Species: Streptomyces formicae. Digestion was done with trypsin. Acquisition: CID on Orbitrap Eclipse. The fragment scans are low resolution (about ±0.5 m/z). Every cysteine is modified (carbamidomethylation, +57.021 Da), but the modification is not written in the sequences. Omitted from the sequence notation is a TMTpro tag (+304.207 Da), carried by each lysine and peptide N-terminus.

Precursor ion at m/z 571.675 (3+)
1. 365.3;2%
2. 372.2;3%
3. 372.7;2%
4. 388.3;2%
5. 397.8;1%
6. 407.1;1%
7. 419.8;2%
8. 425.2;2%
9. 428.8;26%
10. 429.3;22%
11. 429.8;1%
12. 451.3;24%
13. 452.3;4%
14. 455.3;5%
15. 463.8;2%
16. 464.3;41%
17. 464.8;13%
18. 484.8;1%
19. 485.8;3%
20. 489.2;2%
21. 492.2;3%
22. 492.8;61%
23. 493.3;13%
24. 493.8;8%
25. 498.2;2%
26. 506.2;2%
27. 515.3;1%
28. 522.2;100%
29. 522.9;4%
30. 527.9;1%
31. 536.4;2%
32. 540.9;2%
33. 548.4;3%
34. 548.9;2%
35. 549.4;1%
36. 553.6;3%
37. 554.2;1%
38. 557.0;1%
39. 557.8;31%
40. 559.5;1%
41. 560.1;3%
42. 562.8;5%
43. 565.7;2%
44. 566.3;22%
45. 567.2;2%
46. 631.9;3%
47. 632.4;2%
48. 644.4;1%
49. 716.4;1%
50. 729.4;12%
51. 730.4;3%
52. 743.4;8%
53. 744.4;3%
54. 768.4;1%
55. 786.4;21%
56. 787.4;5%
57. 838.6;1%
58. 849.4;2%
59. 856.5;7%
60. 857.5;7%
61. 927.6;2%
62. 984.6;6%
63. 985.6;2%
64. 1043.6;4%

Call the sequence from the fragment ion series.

Taking the precursor at m/z 571.675 with its charge of 3+, we get a neutral mass of 1712.003 Da.

The y ions, taken from the C-terminus, build up from water plus a proton (19.018):
y1 451.3: +432.3 = K(+304.21)
y2 566.3: +115.0 = D
y3 729.4: +163.1 = Y
y4 786.4: +57.0 = G
y5 857.5: +71.1 = A
Final y -> MH+: 855.5 = an open gap

b ladder (N-terminus first), start = proton (1.007):
b 743.4: +742.4 = an open gap
b 856.5: +113.1 = L/I
b 984.6: +128.1 = tentatively Q, or A + G, order unknown
The whole peptide (MH+ - H2O) lies 710.4 above the last b ion, matching an open gap

Together the steps give [742.4]LAGYDK, with each open stretch written as its mass. L is written for L/I.

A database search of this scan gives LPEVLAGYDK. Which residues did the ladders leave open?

Gap 742.4 -> (+304.21)-LPEV (742.455)
Total: 1712.001 Da calculated, 1712.003 Da from the precursor.

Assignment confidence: confident
Peak labels: y3++ 365.3, b5++ 428.8, y1 451.3, y1 13C 452.3, b6-H2O++ 455.3, b6++ 464.3, y6++ 485.8, b7++ 492.8, y2-H2O 548.4, y2 566.3, y2 13C 567.2, b9++ 631.9, y3 729.4, y3 13C 730.4, b4 743.4, b4 13C 744.4, y4 786.4, y4 13C 787.4, b5 856.5, y5 857.5, b7 984.6, b7 13C 985.6